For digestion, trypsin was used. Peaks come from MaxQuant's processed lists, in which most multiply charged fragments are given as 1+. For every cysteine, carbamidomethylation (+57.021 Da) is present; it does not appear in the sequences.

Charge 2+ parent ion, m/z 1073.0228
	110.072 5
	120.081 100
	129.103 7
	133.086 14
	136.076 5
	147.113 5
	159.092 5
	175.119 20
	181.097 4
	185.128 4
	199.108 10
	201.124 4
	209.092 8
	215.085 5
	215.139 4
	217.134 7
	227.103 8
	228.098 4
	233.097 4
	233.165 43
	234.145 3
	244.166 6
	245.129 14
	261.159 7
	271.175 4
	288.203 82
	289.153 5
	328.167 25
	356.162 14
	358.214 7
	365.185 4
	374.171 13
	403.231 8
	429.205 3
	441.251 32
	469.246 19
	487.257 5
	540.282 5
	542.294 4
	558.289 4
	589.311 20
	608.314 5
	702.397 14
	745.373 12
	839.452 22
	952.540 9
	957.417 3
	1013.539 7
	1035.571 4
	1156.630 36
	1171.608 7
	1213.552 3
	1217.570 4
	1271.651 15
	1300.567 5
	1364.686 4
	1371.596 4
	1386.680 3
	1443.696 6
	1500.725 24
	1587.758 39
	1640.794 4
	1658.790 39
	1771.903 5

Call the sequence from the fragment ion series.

Precursor neutral mass is 2144.031 Da (m/z 1073.0228, charge state 2+).

With water plus a proton (19.018) as the starting point, the y ladder from the C-terminus reads:
y1 175.119: +156.101 = R
y2 288.203: +113.084 = L/I
y3 403.231: +115.028 = D
y4 589.311: +186.080 = W
y5 702.397: +113.086 = L/I
y6 839.452: +137.055 = H
y7 952.540: +113.088 = L/I
y9 1156.630: +204.090 = tentatively F + G, order unknown
y10 1271.651: +115.021 = D
y11 1386.680: +115.029 = D
y ion 1500.725: +114.045 = tentatively N, or G + G
y ion 1587.758: +87.033 = S
y ion 1658.790: +71.032 = A
From the final y ion to the whole peptide (MH+): 486.25 = a gap, not read here

For the b series, read from the N-terminus and start from a proton (1.007):
b2 227.103: +226.096 = tentatively E + P, order unknown
b3 374.171: +147.068 = F
b4 487.257: +113.086 = L/I
b5 558.289: +71.032 = A

Combined: [226.096]FLAS[114.045]DD[204.090]LHLWDLR. These steps give only the mass of each gap. Read L as L or I.

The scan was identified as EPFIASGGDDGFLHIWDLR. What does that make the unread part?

226.096: EP, 226.095 by calculation
114.045: GG, 114.043 by calculation
204.090: GF, 204.090 by calculation
Peptide mass: 2144.033 Da (calculated).

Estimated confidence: almost certain
Fragment ions:
- y1, 175.119
- y2, 288.203
- y3, 403.231
- y4, 589.311
- y5, 702.397
- y6, 839.452
- y7, 952.540
- y9, 1156.630
- y10, 1271.651
- y11, 1386.680
- y13, 1500.725
- y14, 1587.758
- y15, 1658.790
- b2, 227.103
- b3, 374.171
- b4, 487.257
- b5, 558.289
- y2-NH3, 271.175
- y15-H2O, 1640.794
- b2-H2O, 209.092
- b3-H2O, 356.162
- b4-H2O, 469.246
- b5-H2O, 540.282
- a2, 199.108
- int. IA, 185.128
- int. PF-CO, 217.134
- int. FI-CO, 233.165
- int. PF, 245.129
- int. FI, 261.159
- int. PFI, 358.214
- imm. H, 110.072
- imm. F, 120.081
- imm. W, 159.092